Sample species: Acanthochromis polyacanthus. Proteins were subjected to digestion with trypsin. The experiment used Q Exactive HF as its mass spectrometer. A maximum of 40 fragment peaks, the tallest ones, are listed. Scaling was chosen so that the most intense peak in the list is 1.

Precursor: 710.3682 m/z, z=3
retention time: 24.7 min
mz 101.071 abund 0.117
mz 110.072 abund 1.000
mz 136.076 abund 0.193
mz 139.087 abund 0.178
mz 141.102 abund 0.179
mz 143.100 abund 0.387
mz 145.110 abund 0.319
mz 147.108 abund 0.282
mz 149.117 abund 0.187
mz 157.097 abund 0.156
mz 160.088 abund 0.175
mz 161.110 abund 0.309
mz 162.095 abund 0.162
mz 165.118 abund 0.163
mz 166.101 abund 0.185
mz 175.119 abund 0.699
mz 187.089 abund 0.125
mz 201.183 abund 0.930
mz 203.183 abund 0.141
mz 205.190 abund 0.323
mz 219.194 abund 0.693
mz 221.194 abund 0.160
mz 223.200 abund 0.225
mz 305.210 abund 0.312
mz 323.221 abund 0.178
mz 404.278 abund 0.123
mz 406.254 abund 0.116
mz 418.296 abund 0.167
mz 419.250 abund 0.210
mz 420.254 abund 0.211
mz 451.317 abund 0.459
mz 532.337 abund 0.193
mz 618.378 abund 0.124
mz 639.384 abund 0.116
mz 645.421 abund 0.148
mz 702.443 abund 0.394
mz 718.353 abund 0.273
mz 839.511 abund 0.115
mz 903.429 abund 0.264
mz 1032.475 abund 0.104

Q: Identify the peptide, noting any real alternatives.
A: (itraq8)-NILGHMQQGGAPSPFDR (99%)

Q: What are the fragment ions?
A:
Q immonium	101.071
H immonium	110.072
y1	175.119
whole tag	305.210
b1	419.250
b5^2	420.254
b2	532.337
b3	645.421
b4	702.443
y6	718.353
b5	839.511
y9	903.429

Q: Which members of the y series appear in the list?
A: y1, y6 and y9.

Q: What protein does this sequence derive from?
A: Phosphofructokinase domain-containing protein (A0A3Q1G0C7), residues 85 to 101.

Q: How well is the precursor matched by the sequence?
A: Computed m/z 710.3670, giving +1.7 ppm error.